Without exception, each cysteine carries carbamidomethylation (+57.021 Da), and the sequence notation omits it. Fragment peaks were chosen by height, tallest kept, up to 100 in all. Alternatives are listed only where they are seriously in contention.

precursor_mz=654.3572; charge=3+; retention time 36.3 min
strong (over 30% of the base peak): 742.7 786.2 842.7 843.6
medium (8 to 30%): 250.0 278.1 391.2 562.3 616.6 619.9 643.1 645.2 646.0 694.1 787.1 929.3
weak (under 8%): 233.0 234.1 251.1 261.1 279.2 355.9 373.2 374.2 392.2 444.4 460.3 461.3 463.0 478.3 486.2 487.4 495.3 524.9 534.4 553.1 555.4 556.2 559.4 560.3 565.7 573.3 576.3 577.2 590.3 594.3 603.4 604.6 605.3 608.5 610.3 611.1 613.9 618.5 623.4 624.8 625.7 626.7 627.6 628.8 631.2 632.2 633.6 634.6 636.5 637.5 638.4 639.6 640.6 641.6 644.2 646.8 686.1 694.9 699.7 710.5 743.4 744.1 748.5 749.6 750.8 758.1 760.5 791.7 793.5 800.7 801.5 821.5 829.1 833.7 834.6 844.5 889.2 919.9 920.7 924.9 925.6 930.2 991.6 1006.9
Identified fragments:
mz,ion
250.0,a2
261.1,b2-NH3
278.1,b2
373.2,b3-H2O
391.2,b3
392.2,b3 13C
444.4,y4
478.3,b4
562.3,y15³⁺
573.3,y5
616.6,y16³⁺ or y11-H2O²⁺
694.1,y12²⁺
694.9,b12²⁺
742.7,y13²⁺
786.2,y14²⁺
842.7,y15²⁺
Candidates, best first:
  NYLSPHVILVDHEGVIR (confident, 99%)
Theoretical neutral mass: 1960.0530 Da
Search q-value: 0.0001
Protein: Uncharacterized protein (Tb05.3C6.60, Q582F0)
Residues: 482-498
Protein's organism: Trypanosoma brucei
Precursor neutral mass: 1960.050 Da
Order not fixed by the main ion series: N1-Y2, H6-H12, G14-R17

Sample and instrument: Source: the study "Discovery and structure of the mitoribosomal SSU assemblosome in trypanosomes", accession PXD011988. The sample material stems from Trypanosoma brucei brucei TREU927. Sample details: strain: TREU927; material: affinity-purified mitoribosomal small subunit assembly intermediate. The sample was digested using trypsin. Acquired on LTQ Orbitrap Elite. Fragment m/z values are accurate only to about 0.5.